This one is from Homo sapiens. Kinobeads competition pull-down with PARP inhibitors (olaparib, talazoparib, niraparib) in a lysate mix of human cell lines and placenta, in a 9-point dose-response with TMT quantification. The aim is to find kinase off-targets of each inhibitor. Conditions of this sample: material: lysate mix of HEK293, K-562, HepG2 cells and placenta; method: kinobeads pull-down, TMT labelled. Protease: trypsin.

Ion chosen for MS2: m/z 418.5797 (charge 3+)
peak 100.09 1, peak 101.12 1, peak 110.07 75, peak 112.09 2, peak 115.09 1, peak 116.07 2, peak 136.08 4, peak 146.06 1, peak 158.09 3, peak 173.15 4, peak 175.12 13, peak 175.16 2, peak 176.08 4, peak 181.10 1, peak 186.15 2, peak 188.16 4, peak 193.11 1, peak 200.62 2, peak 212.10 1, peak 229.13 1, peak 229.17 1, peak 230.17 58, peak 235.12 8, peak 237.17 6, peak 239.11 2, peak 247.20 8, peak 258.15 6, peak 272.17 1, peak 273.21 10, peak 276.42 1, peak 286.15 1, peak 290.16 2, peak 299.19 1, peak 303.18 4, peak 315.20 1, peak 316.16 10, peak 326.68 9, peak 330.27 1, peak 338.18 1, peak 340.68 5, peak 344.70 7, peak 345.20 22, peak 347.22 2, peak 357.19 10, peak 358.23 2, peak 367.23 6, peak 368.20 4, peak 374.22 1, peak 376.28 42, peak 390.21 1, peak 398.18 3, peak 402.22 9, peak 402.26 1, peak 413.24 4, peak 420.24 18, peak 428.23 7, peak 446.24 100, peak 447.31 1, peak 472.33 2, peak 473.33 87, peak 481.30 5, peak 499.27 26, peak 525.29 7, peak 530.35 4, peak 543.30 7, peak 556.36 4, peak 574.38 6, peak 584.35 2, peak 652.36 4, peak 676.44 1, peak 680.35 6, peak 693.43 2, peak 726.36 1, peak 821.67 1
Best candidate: (tmt)-DTPHTPK(tmt)
Match probability: 98%
Calculated monoisotopic mass: 1252.7181 Da
Bond coverage: 6 of 6
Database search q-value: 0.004
Observed mass: 1252.717 Da
Order not shown by the fragments: none
Peak identities: 446.24 b2 | 473.33 y2 | 110.07 imm. H | 230.17 intact tag | 376.28 y1 | 345.20 b1 | 235.12 internal-PH | 543.30 b3 | 525.29 b3-H2O | 428.23 b2-H2O | 237.17 y2²⁺ | 574.38 y3 | 680.35 b4 | 340.68 b4²⁺ | 652.36 a4 | 556.36 y3-H2O | 347.22 y4-H2O²⁺ | 239.11 internal-HT